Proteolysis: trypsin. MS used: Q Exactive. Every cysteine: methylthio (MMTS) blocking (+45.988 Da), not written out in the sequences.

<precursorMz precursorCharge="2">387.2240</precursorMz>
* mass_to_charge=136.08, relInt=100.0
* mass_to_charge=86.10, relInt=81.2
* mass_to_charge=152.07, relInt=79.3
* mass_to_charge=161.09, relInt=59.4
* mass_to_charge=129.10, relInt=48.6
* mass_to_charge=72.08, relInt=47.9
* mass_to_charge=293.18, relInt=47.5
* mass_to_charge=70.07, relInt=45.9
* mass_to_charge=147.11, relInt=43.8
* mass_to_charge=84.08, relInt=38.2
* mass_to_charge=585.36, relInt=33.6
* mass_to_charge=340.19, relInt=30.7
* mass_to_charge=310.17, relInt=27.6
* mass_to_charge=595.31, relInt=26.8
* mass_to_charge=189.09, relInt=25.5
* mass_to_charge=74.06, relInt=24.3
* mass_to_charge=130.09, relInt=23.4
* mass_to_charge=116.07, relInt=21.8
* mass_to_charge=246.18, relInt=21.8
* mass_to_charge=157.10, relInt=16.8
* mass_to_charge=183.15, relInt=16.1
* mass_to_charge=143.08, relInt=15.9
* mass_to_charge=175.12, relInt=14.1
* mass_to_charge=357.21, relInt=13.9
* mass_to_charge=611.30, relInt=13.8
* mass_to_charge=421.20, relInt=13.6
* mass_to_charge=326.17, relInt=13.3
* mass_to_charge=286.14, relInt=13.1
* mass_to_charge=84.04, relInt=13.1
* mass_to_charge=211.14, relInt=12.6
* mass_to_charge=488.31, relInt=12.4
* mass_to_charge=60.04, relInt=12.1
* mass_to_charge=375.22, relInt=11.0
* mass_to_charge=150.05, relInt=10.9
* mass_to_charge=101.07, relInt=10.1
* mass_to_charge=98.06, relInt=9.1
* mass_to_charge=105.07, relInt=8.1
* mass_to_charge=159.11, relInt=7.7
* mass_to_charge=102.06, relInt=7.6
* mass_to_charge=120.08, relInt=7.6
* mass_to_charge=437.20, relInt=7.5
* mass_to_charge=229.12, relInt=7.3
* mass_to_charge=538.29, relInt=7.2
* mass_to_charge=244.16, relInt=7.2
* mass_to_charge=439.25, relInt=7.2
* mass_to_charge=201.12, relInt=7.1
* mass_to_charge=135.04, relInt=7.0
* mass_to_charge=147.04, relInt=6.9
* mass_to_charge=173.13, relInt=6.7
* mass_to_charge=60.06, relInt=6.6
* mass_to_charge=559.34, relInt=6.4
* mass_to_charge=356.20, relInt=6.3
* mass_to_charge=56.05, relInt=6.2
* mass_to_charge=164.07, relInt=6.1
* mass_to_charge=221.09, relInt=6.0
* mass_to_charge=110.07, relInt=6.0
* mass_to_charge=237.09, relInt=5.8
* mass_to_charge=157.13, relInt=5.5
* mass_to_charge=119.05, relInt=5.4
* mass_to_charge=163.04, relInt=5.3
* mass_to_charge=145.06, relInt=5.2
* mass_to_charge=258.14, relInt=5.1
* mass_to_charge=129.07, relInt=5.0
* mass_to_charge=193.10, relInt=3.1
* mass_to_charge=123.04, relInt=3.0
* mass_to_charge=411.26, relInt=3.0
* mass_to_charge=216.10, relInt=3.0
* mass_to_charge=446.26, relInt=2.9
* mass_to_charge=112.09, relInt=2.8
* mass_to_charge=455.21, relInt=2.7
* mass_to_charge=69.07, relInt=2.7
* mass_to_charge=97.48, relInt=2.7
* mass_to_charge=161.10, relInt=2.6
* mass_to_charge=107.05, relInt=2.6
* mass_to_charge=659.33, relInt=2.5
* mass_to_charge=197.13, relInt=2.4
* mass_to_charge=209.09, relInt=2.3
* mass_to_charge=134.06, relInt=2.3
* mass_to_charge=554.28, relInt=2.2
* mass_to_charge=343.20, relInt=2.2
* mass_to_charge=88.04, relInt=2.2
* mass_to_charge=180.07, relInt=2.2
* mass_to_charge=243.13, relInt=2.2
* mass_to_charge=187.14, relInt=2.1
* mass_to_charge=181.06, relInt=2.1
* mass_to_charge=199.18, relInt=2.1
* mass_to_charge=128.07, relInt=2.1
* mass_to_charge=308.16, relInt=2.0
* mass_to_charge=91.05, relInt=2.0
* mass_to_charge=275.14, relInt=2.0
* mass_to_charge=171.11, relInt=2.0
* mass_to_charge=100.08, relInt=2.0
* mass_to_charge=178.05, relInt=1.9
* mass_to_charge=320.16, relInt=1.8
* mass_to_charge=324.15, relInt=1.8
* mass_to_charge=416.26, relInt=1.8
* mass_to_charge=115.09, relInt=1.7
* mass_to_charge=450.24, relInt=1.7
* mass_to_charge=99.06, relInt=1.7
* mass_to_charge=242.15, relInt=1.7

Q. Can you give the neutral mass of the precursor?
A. It comes to 772.433 Da, via (m/z − 1.00728) × 2.

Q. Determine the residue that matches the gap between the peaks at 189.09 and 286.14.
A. It works out to 97.05, which fits proline (P) (residue mass 97.05).

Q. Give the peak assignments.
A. y1 +K 147.11; y2 +V 246.18; y3 +E 375.22; y4 +I 488.31; y5 +P 585.36; y5^2 293.18; b2 +TS 189.09; b3 +P 286.14; y1-H2O 129.10; y1-NH3 130.09; y3-H2O 357.21; a1 74.06; a2 161.09; a3 258.14; internal-PIE 340.19; internal-PIEV 439.25; imm S 60.04; imm P 70.07; imm V 72.08; imm E-H2O 84.04; imm K-NH3 84.08; imm L/I 86.10; imm E 102.06

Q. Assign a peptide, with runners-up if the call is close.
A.
- TSPIEVK | almost certain

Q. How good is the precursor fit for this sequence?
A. The calculated m/z comes out at 387.2238, for an error of +0.5 ppm.

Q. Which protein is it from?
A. tRNA (guanine(26)-N(2))-dimethyltransferase, mitochondrial (TRM1, P15565), residues 312 to 318.

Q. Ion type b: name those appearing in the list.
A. b2 and b3.